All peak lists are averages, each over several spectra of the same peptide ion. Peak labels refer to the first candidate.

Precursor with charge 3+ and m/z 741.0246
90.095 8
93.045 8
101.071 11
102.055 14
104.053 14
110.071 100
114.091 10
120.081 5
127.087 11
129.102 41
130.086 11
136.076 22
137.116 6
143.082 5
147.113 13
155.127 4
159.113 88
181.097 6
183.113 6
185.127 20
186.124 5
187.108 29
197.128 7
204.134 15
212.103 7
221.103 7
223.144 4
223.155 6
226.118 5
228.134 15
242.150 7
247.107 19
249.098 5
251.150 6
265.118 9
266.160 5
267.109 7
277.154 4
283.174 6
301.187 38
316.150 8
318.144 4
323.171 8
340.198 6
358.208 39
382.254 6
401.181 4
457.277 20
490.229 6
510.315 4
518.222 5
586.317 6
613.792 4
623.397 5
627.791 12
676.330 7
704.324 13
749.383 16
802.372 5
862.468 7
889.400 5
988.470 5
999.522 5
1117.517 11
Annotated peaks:
147.11	y1 +K
204.13	y2 +G
301.19	y3 +P
358.21	y4 +G
457.28	y5 +V
586.32	y6 +E
749.38	y7 +Y
862.47	y8 +L
999.52	y9 +H
187.11	b2 +SV
316.15	b3 +E
129.10	y1-H2O
130.09	y1-NH3
186.12	y2-H2O
283.17	y3-H2O
340.20	y4-H2O
159.11	a2
143.08	int(AA)
212.10	int(GPG)
223.16	int(HL-CO)
249.10	int(EH-H2O)
251.15	int(HL)
267.11	int(EH)
277.15	int(LY)
101.07	Q immonium
102.06	E immonium
104.05	M immonium
110.07	H immonium
136.08	Y immonium
Best candidate: SVEYM(cam)AAQGVEHLYEVGPGK (0.75) or SVEYMAAQGVE(cam)HLYEVGPGK (0.15) or SVEYMAAQGVEH(cam)LYEVGPGK (0.05)
These differ only in where the modification sits.

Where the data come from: The sample was taken from Escherichia coli. MS/MS fragmentation: HCD.